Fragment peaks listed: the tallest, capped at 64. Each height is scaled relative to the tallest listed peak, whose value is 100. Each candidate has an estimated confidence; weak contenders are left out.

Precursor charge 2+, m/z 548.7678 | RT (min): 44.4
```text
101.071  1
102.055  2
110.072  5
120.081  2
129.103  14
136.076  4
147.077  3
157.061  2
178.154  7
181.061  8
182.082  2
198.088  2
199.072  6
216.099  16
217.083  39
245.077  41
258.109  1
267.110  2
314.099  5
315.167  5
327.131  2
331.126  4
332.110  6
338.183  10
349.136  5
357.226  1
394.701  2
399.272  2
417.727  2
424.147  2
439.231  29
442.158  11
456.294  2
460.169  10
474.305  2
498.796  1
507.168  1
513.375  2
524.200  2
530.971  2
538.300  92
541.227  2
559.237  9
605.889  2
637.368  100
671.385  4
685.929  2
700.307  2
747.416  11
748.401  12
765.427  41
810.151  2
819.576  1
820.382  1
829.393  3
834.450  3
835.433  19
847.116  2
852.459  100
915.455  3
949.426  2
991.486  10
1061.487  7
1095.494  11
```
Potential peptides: {"DESQVVTRY": "99%"}
Modified residues: none | Calculated mass: 1095.5197 Da | Error: +1.3 ppm | Share of listed intensity explained: 82% | From protein: Ubiquitin carboxyl-terminal hydrolase 19 (USP19, O94966) | Taxon: Homo sapiens | Neutral mass: 1095.521 Da | Stretches of unproven order: D1-E2
Peak annotations: Imm-Q 101.071, Imm-E 102.055, Imm-Y 136.076, y1 182.082, int. SQ-H2O 198.088, int. SQ 216.099, a2 217.083, b2 245.077, b3-H2O 314.099, int. SQV 315.167, b3 332.110, y2 338.183, int. VTR 357.226, y7-H2O^2+ 417.727, y3 439.231, b4-H2O 442.158, int. VVTR 456.294, b4 460.169, y4 538.300, b5-H2O 541.227, b5 559.237, y5 637.368, y6-H2O 747.416, y6-NH3 748.401, y6 765.427, y7-H2O 834.450, y7-NH3 835.433, y7 852.459, b8 915.455

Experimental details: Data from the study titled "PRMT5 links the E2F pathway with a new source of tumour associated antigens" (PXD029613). Species sampled: Homo sapiens. The sample: strain: HCT116; material: colon cancer cells. The peptides went into the measurement without being digested by a protease. Acquisition was done on Orbitrap Fusion Lumos.